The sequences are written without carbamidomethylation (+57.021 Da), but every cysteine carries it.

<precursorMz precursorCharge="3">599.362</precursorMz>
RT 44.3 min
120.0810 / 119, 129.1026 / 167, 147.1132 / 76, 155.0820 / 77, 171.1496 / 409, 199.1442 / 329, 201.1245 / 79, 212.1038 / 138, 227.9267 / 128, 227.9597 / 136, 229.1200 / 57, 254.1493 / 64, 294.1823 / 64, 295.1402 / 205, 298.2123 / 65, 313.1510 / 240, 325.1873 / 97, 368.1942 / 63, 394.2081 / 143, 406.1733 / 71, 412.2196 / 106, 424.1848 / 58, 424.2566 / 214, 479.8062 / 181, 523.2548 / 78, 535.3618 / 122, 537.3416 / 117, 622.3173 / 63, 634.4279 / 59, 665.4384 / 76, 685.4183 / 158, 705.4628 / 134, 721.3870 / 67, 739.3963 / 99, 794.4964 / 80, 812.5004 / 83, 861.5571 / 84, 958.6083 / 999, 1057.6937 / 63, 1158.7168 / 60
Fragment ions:
120.08,F immonium
129.10,y1-H2O
147.11,y1
155.08,internal-PG
171.15,a2
199.14,b2
201.12,internal-TV
212.10,internal-PN
229.12,internal-VE
254.15,internal-VPG
294.18,y2
295.14,internal-PNT-H2O
298.21,b3
313.15,internal-PNT
325.19,internal-PGVA
412.22,internal-PNTV
424.26,internal-PGVAV
479.81,y9++
535.36,y4
537.34,internal-PGVAVI
634.43,y5
685.42,y13++
705.46,y6
721.39,b7-H2O
739.40,b7
861.56,y8
958.61,y9
1057.69,y10
1158.72,y11
Match: VVVEPNTVPGVAVIKFK
ID confidence: 99%
Elemental formula: C85H142N20O22 | Intensity explained: 83% | Cleavages seen: 12 of 16 | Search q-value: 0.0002 | Neutral mass: 1795.064 Da

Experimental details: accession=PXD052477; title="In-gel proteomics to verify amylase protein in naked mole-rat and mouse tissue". The study's record names Mus musculus and Heterocephalus glaber. Sample details: extract: in-gel tryptic digest. Digestion of the proteins employed trypsin. Data were collected with HCD fragmentation on Orbitrap Exploris 480.